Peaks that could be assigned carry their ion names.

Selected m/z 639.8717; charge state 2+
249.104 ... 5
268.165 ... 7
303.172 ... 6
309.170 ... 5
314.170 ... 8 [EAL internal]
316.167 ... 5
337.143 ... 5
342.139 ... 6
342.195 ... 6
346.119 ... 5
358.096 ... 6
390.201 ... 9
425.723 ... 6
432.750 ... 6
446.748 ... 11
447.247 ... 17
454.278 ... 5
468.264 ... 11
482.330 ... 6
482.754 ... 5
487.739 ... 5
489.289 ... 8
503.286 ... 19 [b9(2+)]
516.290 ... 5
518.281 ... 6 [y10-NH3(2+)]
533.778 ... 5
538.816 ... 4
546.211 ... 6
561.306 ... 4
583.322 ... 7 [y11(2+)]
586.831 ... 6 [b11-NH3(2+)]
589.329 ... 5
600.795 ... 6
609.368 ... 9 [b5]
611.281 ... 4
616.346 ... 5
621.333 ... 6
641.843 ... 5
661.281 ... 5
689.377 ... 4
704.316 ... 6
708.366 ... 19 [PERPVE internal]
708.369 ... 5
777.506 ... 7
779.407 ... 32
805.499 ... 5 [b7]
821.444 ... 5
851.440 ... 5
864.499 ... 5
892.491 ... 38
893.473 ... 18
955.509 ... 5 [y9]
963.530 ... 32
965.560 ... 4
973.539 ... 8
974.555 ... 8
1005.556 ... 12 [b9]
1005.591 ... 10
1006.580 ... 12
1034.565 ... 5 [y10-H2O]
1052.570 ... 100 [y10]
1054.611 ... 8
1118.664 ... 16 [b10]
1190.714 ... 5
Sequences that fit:
#1 ILPERPVEALAA | 99%
Mods: none
Precursor error: -4.3 ppm
Intensity explained: 34%
Bond coverage: 7 of 11
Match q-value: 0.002
From protein: Chemotaxis protein cheW (CCNA_03120, A0A0H3CCB8)
Protein positions: 147-158
Protein's organism: Caulobacter vibrioides
Neutral mass: 1277.729 Da
Residues the ladder does not order: E4-R5, P6-V7, E8-A9

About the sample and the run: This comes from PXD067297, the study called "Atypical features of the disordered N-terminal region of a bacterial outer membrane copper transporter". The sample under study is from Caulobacter vibrioides NA1000. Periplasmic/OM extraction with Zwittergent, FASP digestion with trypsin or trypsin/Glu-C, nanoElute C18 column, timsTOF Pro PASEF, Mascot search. Conditions of this sample: strain: NA1000; medium: PYE. Proteins were proteolysed with trypsin. The measurements were made on timsTOF Pro.